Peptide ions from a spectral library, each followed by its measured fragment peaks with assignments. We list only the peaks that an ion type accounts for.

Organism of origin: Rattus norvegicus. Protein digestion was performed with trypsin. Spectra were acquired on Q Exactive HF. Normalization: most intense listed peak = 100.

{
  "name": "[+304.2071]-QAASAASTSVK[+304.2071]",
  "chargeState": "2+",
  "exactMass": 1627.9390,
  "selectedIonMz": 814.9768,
  "peakList": [[305.215,30,"whole tag"],[405.278,18,"a1"],[433.273,89,"b1"],[451.320,100,"y1"],[476.315,7,"a2"],[504.310,59,"b2"],[547.352,11,"a3"],[550.389,31,"y2"],[575.347,56,"b3"],[637.421,52,"y3"],[644.369,7,"b4-H2O"],[662.379,49,"b4"],[705.421,8,"a5"],[715.405,12,"b5-H2O"],[733.417,58,"b5"],[738.467,28,"y4"],[804.454,73,"b6"],[825.500,63,"y5"],[873.475,7,"b7-H2O"],[891.486,19,"b7"],[892.489,20,"b7 iso1"],[896.537,51,"y6"],[967.577,13,"y7"],[974.523,21,"b8-H2O"],[992.533,26,"b8"],[1054.608,51,"y8"],[1061.556,29,"b9-H2O"],[1079.565,37,"b9"],[1125.644,34,"y9"],[1150.641,7,"a10"],[1160.623,36,"b10-H2O"],[1178.634,30,"b10"],[1196.681,53,"y10"]]
}
Confidence: confident

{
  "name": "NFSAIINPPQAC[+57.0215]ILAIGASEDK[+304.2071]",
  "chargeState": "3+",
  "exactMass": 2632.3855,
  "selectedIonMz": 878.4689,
  "peakList": [[120.081,5,"Imm-F"],[157.134,5,"int(AI-CO)"],[185.128,4,"int(AI)"],[234.124,19,"a2"],[262.119,29,"b2"],[272.161,5,"int(SAI)"],[305.214,6,"whole tag"],[323.172,14,"int(PPQ)"],[331.140,18,"b3-H2O"],[349.151,7,"b3"],[394.209,15,"int(PPQA)"],[402.177,38,"b4-H2O"],[420.188,22,"b4"],[451.320,40,"y1"],[505.277,8,"a5"],[516.245,7,"b5-NH3"],[533.272,34,"b5"],[554.239,26,"int(PPQAC[+57.0215])"],[566.347,55,"y2"],[570.268,4,"int(PQAC[+57.0215]I)"],[629.330,5,"b6-NH3"],[646.356,18,"b6"],[667.323,30,"int(PPQAC[+57.0215]I)"],[677.380,6,"y3-H2O"],[683.353,4,"int(PQAC[+57.0215]IL)"],[695.390,31,"y3"],[743.371,11,"b7-NH3"],[760.398,19,"b7"],[764.410,5,"y4-H2O"],[782.421,61,"y4"],[853.458,28,"y5"],[892.469,9,"y6-H2O"],[910.480,100,"y6"],[1023.564,30,"y7"],[1094.601,22,"y8"],[1153.600,5,"b11"],[1207.686,11,"y9"],[1313.630,10,"b12"],[1426.717,6,"b13"],[1855.991,6,"y15-H2O"],[1874.000,39,"y15"]]
}
Confidence: confident

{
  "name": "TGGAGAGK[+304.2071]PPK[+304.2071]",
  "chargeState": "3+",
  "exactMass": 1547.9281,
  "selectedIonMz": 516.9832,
  "peakList": [[141.066,3,"b2-H2O"],[159.077,14,"b2"],[186.087,5,"int(GGA)"],[198.088,4,"b3-H2O"],[216.098,32,"b3"],[243.109,3,"int(GGAG)"],[259.140,6,"a4"],[269.125,4,"b4-H2O"],[287.135,5,"b4"],[305.215,23,"whole tag"],[326.146,6,"b5-H2O"],[344.157,2,"b5"],[397.183,6,"b6-H2O"],[451.320,35,"y1"],[454.205,4,"b7-H2O"],[462.337,3,"int(GK[+304.2071]-CO)"],[490.331,18,"int(GK[+304.2071])"],[548.373,58,"y2"],[561.369,8,"int(AGK[+304.2071])"],[618.390,22,"int(GAGK[+304.2071])"],[627.414,3,"y3-H2O"],[645.426,100,"y3"],[876.525,2,"a8"],[886.507,5,"b8-H2O"],[904.517,4,"b8"],[1077.728,3,"y4"],[1134.750,14,"y5"],[1205.787,5,"y6"],[1262.809,12,"y7"],[1333.849,2,"y8"]]
}
Confidence: confident

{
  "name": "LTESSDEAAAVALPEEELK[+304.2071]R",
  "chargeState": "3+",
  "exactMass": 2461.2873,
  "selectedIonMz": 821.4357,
  "peakList": [[171.113,2,"int(AV)"],[175.119,5,"y1"],[187.144,8,"a2"],[197.129,14,"b2-H2O"],[203.103,3,"int(TE-CO)"],[213.087,2,"int(TE-H2O)"],[214.119,2,"int(AAA)"],[215.139,6,"b2"],[231.098,4,"int(TE)"],[242.150,6,"int(AAV)"],[245.077,3,"int(DE)"],[300.120,2,"int(TES-H2O)"],[305.215,3,"whole tag"],[313.187,5,"int(AAAV)"],[316.114,4,"int(DEA)"],[318.130,2,"int(TES)"],[326.171,7,"b3-H2O"],[332.109,2,"int(SDE)"],[387.151,3,"int(DEAA)"],[403.147,2,"int(SDEA)"],[419.141,3,"int(ESSD)"],[425.273,2,"y4 2+"],[849.548,2,"y4"],[978.592,6,"y5"],[1107.636,3,"y6"],[1187.661,7,"y7-NH3"],[1204.687,100,"y7"],[1317.772,28,"y8"],[1388.809,54,"y9"],[1487.877,38,"y10"],[1558.914,44,"y11"],[1629.951,38,"y12"],[1700.987,22,"y13"],[1812.020,3,"y14-H2O"],[1830.029,9,"y14"],[1945.058,7,"y15"],[2032.090,6,"y16"],[2119.123,7,"y17"],[2248.164,3,"y18"]]
}
Confidence: confident